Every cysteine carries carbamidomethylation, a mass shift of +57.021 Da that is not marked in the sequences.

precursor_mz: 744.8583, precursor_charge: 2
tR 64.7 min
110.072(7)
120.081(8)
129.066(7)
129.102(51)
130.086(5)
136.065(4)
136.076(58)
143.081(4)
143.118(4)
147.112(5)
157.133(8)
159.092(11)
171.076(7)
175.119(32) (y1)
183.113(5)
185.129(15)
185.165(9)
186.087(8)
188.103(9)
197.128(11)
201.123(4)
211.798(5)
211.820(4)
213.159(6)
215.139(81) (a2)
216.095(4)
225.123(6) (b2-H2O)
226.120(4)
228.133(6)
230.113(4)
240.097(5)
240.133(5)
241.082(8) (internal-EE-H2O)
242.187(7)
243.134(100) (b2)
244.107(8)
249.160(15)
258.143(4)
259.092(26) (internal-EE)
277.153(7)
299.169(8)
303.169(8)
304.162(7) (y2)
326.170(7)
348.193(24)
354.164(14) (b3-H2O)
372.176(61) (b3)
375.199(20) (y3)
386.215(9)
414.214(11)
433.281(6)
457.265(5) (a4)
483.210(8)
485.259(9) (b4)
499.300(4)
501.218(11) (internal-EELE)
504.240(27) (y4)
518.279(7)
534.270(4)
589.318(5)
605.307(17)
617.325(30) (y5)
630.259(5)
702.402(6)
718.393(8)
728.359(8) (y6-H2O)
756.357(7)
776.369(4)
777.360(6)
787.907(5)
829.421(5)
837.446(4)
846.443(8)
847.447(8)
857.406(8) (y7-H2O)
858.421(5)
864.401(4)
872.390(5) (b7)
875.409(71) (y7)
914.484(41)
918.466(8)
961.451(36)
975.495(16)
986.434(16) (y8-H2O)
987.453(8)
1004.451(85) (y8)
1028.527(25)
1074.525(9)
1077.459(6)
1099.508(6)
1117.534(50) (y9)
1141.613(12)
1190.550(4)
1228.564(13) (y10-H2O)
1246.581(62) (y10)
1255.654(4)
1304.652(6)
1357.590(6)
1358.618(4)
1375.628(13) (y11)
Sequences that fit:
1) IEELEEEIEAER (confidence 50%)
2) IEELEEELEAER (confidence 50%)
I/L variants: identical fragment masses.

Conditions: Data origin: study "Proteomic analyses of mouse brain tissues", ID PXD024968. The sample originates from Mus musculus. The digest was prepared with trypsin. Instrument: Q Exactive HF (fragmentation by HCD).